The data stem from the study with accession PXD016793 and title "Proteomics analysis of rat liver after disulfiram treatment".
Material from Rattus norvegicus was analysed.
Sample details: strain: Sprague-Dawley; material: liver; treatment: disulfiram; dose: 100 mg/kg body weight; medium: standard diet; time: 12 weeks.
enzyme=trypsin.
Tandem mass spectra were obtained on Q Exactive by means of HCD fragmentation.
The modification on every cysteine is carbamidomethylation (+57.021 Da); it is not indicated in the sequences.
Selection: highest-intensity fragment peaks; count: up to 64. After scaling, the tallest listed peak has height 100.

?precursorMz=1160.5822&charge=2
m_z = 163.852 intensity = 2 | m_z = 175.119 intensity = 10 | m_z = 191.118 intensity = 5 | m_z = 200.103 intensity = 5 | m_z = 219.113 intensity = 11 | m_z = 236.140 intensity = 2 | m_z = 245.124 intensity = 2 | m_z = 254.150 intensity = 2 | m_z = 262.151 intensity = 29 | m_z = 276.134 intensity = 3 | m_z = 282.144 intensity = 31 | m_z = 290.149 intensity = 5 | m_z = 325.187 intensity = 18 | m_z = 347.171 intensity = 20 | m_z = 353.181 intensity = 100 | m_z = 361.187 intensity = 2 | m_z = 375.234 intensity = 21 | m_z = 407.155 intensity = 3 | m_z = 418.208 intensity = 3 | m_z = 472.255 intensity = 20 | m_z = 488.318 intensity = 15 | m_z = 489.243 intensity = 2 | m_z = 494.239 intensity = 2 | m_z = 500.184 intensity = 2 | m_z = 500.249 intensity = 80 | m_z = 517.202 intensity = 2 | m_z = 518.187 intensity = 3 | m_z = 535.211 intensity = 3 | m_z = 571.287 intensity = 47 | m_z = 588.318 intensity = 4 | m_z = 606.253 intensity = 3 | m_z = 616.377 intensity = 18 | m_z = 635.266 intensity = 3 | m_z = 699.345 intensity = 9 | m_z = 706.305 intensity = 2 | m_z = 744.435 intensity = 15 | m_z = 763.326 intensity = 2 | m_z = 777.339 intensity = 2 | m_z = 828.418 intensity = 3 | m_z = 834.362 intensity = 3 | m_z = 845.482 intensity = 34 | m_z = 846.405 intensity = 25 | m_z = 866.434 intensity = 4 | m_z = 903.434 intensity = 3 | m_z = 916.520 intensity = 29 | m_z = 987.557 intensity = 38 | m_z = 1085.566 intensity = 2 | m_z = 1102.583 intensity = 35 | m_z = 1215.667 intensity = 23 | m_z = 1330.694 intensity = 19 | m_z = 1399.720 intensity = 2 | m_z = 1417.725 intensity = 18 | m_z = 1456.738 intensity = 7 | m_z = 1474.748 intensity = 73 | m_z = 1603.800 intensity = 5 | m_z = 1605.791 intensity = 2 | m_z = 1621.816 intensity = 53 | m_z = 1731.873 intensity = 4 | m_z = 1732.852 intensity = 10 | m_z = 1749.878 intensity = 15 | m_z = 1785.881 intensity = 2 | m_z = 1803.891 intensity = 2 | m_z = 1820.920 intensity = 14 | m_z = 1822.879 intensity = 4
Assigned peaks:
175.119,y1
347.171,a3
472.255,y4
699.345,b6-H2O
846.405,b7
1456.738,y13-H2O
1474.748,y13
1603.800,y14
1731.873,y15
Ranking:
  QM[Oxidation]VDVKENYQSTLPKAEAPR, 90%
Modifications: oxidation on M2
Elemental formula: C99H162N28O34S
Calculated mass: 2319.1529 Da
Precursor error: -1.3 ppm
Intensity explained: 18%
Bonds covered: 5 of 19
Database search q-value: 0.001
From protein: Neurotrophin-3 (Ntf3, P18280)
Location: 51-70
Residues the ladder does not order: Q1-V5, N8-A16, E17-P19